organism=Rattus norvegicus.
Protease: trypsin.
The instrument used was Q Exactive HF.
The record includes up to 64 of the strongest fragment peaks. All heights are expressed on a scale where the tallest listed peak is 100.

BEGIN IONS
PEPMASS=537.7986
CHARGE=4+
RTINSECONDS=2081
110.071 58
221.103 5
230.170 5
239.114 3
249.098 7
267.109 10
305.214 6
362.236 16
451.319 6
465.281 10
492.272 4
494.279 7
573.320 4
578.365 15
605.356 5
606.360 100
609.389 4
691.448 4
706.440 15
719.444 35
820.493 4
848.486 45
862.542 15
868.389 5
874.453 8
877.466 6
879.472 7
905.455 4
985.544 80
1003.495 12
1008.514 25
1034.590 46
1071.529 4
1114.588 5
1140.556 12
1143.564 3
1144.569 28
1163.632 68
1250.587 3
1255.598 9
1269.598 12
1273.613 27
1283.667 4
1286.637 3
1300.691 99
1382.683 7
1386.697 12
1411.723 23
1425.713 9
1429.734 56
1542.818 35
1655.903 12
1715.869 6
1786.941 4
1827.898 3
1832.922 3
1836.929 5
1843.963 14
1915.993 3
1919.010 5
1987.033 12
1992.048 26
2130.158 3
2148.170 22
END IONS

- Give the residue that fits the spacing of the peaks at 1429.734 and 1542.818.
  Subtraction gives 113.084, which matches the residue mass of leucine or isoleucine (L/I) (113.084).

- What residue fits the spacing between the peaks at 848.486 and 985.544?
  With a residue mass of 137.059, histidine (H) matches the gap of 137.058.

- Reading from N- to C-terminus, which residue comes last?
  Lysine, written K.

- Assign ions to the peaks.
  451.32 -> y1+, 609.39 -> y3+, 706.44 -> y4+, 862.54 -> y5+, 1034.59 -> y7+, 1163.63 -> y8+, 1300.69 -> y9+, 1429.73 -> y10+, 1542.82 -> y11+, 1655.90 -> y12+, 1786.94 -> y13+, 362.24 -> b1+, 606.36 -> b3+, 719.44 -> b4+, 848.49 -> b5+, 985.54 -> b6+, 1114.59 -> b7+, 1286.64 -> b9+, 573.32 -> y8-H2O++, 1283.67 -> y9-NH3+, 1411.72 -> y10-H2O+, 1425.71 -> b10-NH3+, 465.28 -> a2+, 578.37 -> a3+, 691.45 -> a4+, 820.49 -> a5+, 2148.17 -> prec+, 239.11 -> int EH-CO, 249.10 -> int EH-H2O, 267.11 -> int EH, 110.07 -> immonium H, 305.21 -> tag ion

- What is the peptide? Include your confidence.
  (tmtpro)-GMIIEHEGDRPASK(tmtpro) - firm